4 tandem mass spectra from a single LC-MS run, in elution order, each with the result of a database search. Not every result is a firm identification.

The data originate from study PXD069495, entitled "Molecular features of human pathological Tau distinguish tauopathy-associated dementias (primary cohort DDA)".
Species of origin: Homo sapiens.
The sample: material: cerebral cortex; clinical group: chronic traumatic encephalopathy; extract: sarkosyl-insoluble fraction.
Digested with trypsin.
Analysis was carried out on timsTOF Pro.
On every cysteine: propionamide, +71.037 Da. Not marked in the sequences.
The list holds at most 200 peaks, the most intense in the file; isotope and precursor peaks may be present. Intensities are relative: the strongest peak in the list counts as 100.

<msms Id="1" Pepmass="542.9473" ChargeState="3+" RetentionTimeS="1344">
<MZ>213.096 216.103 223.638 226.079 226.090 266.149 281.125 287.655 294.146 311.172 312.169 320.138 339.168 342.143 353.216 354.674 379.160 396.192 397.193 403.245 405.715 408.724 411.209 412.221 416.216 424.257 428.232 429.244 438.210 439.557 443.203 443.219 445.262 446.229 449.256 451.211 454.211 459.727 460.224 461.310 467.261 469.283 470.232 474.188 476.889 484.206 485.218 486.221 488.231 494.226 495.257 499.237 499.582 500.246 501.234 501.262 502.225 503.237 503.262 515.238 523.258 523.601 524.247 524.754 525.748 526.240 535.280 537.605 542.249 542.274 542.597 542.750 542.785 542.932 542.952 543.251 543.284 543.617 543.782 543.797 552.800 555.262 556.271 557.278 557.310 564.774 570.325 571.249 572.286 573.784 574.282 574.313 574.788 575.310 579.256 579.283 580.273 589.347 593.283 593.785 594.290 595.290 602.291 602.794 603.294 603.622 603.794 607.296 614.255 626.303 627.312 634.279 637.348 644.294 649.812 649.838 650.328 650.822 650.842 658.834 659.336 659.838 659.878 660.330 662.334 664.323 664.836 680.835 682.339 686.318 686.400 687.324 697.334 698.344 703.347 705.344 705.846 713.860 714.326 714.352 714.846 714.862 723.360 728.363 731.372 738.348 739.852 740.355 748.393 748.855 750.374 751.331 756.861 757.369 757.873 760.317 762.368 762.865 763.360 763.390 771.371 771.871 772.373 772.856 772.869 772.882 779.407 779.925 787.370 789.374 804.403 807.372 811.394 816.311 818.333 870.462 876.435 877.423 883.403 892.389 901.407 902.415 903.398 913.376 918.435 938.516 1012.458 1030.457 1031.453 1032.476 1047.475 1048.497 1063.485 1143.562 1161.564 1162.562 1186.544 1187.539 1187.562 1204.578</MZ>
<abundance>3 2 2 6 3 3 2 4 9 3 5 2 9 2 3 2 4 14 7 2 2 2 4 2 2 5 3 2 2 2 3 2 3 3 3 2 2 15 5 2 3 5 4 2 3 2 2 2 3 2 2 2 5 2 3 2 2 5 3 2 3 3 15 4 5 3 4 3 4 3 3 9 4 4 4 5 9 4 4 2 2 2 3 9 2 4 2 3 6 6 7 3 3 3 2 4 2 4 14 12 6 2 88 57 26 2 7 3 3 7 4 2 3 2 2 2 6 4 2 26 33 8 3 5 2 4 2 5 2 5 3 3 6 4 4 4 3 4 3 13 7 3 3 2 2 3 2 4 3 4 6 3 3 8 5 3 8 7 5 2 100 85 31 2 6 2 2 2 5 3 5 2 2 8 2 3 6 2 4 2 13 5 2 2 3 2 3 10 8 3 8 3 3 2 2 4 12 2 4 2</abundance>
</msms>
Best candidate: LS[Dehydrated]QIGVENTEENRR
Confidence: 0.75
Alternatives: n/a
Identified fragments: 445.262 is y3 +NRR; 574.313 is y4 +E; 287.655 is y4^2; 703.347 is y5 +E; 804.403 is y6 +T; 918.435 is y7 +N; 459.727 is y7^2; 1047.475 is y8 +E; 524.247 is y8^2; 573.784 is y9^2 +V; 602.291 is y10^2 +G; 658.834 is y11^2 +I; 439.557 is y11^3; 757.369 is y13^2 +S[Dehydrated]Q; 311.172 is b3 +LS[Dehydrated]Q; 424.257 is b4 +I; 428.232 is y3-17; 557.278 is y4-17; 686.318 is y5-17; 787.370 is y6-17; 901.407 is y7-17; 451.211 is y7-17^2; 1030.457 is y8-17; 515.238 is y8-18^2; 564.774 is y9-18^2; 1186.544 is y10-17; 593.283 is y10-18^2; 649.838 is y11-18^2; 650.328 is y11-17^2; 713.860 is y12-18^2; 714.352 is y12-17^2; 748.855 is y13-17^2; 294.146 is b3-17; 474.188 is internal-ENTE; 524.754 is y8^2 13C; 574.282 is y9^2 13C; 574.788 is y9^2 13C2; 593.785 is y10-18^2 13C; 594.290 is y10-18^2 13C2; 602.794 is y10^2 13C; 603.294 is y10^2 13C2; 603.794 is y10^2 13C3; 659.336 is y11^2 13C; 659.838 is y11^2 13C2; 687.324 is y5-17 13C; 757.873 is y13^2 13C; 902.415 is y7-17 13C; 1031.453 is y8-17 13C; 1187.539 is y10-17 13C

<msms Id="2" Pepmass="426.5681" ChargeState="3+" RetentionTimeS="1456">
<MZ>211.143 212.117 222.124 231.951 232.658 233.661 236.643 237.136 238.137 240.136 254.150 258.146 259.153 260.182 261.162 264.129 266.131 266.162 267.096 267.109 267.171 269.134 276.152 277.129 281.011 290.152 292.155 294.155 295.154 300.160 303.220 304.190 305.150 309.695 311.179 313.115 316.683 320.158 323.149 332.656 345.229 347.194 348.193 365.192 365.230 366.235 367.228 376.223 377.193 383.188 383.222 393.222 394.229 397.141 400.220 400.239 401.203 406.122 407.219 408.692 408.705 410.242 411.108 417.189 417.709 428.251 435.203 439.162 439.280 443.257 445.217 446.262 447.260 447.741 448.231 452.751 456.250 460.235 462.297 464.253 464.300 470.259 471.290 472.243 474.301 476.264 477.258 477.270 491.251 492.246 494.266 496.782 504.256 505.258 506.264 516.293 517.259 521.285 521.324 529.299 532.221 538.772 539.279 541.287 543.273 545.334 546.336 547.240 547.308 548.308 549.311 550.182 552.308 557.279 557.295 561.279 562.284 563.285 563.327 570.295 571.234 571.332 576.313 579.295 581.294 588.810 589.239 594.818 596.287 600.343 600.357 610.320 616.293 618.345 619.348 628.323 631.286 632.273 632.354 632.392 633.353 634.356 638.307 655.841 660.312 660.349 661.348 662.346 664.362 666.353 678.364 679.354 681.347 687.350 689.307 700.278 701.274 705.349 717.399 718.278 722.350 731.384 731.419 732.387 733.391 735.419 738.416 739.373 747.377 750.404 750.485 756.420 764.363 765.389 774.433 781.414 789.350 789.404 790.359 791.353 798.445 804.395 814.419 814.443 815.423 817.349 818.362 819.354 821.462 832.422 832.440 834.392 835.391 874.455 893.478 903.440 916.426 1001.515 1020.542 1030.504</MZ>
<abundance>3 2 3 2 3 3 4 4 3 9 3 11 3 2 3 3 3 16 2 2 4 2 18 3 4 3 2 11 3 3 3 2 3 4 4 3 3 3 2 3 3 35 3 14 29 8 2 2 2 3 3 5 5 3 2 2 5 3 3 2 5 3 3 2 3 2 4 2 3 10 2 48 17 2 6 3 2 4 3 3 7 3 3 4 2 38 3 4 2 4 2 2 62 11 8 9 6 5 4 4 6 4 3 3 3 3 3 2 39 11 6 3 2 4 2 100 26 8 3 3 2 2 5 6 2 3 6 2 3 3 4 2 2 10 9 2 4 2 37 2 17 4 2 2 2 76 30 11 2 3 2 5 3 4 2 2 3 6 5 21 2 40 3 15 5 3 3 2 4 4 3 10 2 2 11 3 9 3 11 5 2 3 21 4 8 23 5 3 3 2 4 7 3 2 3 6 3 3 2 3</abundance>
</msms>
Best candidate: [Glu->pyro-Glu]-EGVVHGVATVAEK
Confidence: 0.70
Alternatives: n/a
Identified fragments: 276.152 is y2 +EK; 347.194 is y3 +A; 446.262 is y4 +V; 547.308 is y5 +T; 618.345 is y6 +A; 774.433 is y8 +GV; 456.250 is y9^2 +H; 504.256 is b5; 561.279 is b6 +G; 660.349 is b7 +V; 731.384 is b8 +A; 832.440 is b9 +T; 258.146 is y2-18; 428.251 is y4-18; 529.299 is y5-18; 600.343 is y6-18; 756.420 is y8-18; 893.478 is y9-18; 447.741 is y9-17^2; 496.782 is y10-18^2; 543.273 is b6-18; 814.419 is b9-18; 557.295 is b12-18^2; 240.136 is a3; 476.264 is a5; 632.354 is a7; 237.136 is internal-VH; 294.155 is internal-VHG; 365.192 is internal-HGVA; 393.222 is internal-GVVH; 401.203 is internal-TVAE; 477.270 is a5 13C; 505.258 is b5 13C; 548.308 is y5 13C; 549.311 is y5 13C2; 562.284 is b6 13C; 563.285 is b6 13C2; 633.353 is a7 13C; 634.356 is a7 13C2; 661.348 is b7 13C; 662.346 is b7 13C2; 732.387 is b8 13C; 733.391 is b8 13C2; 815.423 is b9-18 13C

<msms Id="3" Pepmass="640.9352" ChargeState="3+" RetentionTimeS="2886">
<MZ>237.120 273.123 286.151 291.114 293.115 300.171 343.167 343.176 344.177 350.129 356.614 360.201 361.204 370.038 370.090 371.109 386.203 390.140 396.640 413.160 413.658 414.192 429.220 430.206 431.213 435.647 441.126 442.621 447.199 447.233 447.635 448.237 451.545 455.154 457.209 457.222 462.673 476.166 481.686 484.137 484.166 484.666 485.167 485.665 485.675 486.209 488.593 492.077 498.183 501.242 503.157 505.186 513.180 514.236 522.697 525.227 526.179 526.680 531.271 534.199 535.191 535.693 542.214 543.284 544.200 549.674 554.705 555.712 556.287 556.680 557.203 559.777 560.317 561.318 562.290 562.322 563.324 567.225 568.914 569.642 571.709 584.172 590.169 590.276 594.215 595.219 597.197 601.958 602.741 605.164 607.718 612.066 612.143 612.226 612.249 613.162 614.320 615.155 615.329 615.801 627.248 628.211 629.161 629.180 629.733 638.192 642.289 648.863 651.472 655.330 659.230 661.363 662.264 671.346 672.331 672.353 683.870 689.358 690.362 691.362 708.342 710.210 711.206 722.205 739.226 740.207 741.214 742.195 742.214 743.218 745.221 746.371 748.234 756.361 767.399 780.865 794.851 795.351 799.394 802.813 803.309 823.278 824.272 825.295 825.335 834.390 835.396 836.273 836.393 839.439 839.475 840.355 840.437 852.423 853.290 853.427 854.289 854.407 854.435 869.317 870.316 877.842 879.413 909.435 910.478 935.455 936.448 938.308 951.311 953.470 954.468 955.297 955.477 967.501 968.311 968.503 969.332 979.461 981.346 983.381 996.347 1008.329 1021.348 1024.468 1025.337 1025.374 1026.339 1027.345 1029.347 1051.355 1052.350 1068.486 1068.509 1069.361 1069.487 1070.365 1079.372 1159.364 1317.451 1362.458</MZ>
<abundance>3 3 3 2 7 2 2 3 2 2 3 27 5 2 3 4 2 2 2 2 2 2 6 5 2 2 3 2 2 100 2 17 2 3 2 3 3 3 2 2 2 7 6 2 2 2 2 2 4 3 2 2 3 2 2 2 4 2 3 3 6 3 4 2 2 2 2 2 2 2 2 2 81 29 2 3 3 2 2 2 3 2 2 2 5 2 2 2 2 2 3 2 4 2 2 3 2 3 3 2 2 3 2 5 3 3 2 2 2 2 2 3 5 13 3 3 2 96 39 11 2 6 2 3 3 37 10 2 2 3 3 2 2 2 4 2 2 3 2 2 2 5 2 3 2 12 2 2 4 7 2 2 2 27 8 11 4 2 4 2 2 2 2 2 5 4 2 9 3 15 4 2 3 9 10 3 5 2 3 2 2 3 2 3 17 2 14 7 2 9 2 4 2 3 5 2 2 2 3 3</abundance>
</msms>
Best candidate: IEGSGDQIDTYELSGGAR + an iron(III) ion in place of three protons (+52.911 Da) (site open)
Confidence: 0.90
Alternatives: n/a
Identified fragments: 360.201 is y4; 447.233 is y5 +S; 560.317 is y6 +L; 689.358 is y7 +E; 852.423 is y8 +Y; 953.470 is y9 +T; 1068.486 is y10 +D; 655.330 is y12^2 +QI; 612.143 is b6; 740.207 is b7 +Q; 853.290 is b8 +I; 968.311 is b9 +D; 1069.361 is b10 +T; 286.151 is y3-17; 343.176 is y4-17; 429.220 is y5-18; 430.206 is y5-17; 543.284 is y6-17; 671.346 is y7-18; 672.331 is y7-17; 935.455 is y9-18; 722.205 is b7-18; 836.273 is b8-17; 1051.355 is b10-18; 825.295 is a8; 293.115 is internal-YE; 361.204 is y4 13C; 431.213 is y5-17 13C; 448.237 is y5 13C; 561.318 is y6 13C; 562.322 is y6 13C2; 672.353 is y7-18 13C; 690.362 is y7 13C; 691.362 is y7 13C2; 741.214 is b7 13C; 742.214 is b7 13C2; 853.427 is y8 13C; 854.289 is b8 13C; 854.435 is y8 13C2; 954.468 is y9 13C; 955.477 is y9 13C2; 1052.350 is b10-18 13C; 1070.365 is b10 13C

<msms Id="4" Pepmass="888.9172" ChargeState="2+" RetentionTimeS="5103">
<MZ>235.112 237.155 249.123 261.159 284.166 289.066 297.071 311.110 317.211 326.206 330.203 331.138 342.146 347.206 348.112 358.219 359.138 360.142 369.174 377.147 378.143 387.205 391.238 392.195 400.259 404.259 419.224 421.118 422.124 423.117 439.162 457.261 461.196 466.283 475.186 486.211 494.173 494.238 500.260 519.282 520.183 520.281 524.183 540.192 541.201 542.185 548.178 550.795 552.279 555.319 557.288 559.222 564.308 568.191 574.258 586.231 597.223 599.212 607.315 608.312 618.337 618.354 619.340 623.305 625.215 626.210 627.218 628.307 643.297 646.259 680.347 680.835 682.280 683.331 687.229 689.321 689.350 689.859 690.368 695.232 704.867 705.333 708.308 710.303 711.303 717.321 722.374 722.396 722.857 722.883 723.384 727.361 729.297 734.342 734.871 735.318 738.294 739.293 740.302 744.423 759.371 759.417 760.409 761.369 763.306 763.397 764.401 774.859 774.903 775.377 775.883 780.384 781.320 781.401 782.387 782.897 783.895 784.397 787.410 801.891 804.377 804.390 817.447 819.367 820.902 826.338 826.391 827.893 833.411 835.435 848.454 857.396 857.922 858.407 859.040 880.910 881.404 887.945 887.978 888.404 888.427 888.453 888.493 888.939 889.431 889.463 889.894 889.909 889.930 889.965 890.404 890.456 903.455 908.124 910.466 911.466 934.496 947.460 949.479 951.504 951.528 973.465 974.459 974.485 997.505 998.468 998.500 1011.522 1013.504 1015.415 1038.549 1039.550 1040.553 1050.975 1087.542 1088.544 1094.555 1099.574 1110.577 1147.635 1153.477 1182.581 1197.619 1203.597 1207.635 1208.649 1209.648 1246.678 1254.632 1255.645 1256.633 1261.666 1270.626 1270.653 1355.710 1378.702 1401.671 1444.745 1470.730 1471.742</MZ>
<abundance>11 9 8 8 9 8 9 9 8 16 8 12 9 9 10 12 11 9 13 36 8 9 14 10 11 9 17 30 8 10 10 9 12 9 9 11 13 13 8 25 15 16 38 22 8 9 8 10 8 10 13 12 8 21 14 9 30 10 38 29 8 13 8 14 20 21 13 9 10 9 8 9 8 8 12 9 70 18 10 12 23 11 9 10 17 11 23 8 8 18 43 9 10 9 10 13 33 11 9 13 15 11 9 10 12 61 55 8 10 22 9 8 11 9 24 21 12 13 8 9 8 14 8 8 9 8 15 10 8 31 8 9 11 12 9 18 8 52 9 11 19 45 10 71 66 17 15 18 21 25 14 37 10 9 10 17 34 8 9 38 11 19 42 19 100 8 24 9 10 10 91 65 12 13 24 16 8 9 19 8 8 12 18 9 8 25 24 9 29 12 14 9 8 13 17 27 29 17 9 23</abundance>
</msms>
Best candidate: MCDFGISGYLVDSVAK at M+1
Confidence: 0.65
Alternatives: n/a
Identified fragments: 519.282 is y5; 618.354 is y6 +V; 951.504 is y9 +GYL; 1038.549 is y10 +S; 1208.649 is y12 +GI; 1355.710 is y13 +F; 1470.730 is y14 +D; 421.118 is b3 +MCD; 568.191 is b4 +F; 625.215 is b5 +G; 738.294 is b6 +I; 934.496 is y9-17; 727.361 is y14-17^2; 540.192 is a4; 710.303 is a6; 422.124 is b3 13C; 520.281 is y5 13C; 541.201 is a4 13C; 711.303 is a6 13C; 739.293 is b6 13C; 740.302 is b6 13C2; 1039.550 is y10 13C; 1040.553 is y10 13C2; 1209.648 is y12 13C; 1471.742 is y14 13C